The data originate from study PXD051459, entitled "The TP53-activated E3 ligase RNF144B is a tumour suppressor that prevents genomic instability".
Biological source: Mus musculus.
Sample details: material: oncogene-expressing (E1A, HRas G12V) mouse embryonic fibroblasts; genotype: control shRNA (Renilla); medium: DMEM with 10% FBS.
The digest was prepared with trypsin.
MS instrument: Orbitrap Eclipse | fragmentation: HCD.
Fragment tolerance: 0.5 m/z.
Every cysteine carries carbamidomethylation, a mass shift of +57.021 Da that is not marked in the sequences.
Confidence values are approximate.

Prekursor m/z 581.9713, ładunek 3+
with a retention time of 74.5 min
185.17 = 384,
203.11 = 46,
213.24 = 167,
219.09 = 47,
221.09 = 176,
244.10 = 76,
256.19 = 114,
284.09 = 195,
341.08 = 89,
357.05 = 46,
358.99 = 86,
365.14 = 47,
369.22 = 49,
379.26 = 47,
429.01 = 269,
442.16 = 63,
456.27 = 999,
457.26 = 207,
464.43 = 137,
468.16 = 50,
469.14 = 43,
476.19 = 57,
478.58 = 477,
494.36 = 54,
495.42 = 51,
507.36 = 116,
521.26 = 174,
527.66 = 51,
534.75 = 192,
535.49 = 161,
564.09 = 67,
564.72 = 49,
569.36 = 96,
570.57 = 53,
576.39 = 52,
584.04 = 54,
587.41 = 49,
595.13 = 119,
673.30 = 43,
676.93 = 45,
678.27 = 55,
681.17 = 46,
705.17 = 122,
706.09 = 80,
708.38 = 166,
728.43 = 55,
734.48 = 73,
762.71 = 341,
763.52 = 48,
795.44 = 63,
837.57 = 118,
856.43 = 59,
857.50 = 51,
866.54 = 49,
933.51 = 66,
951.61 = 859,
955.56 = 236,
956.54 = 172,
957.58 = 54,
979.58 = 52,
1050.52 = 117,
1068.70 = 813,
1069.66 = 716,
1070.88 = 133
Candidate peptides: {"IGLIHGHQVIPWGDMA": 0.98}
Mods: none
Theoretical neutral mass: 1742.8926 Da
Precursor mass error: -0.3 ppm
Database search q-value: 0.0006
From protein: Vacuolar protein sorting-associated protein 29 (Vps29, Q9QZ88)
Observed mass: 1742.892 Da
Termini: one end was not made by the enzyme
Residues whose order the peaks leave open: I1-L3, I4-H7, P11-G13, M15-A16
Annotated peaks: y2 = 221.09, b3 = 284.09, b7 = 728.43, b8 = 856.43, b8^2 = 429.01, b9 = 955.56, b9^2 = 478.58, b10 = 1068.70, b10^2 = 534.75, b13^2 = 705.17, b14^2 = 762.71, y2-H2O = 203.11, b4-H2O = 379.26, a3 = 256.19, b9 M+1 = 956.54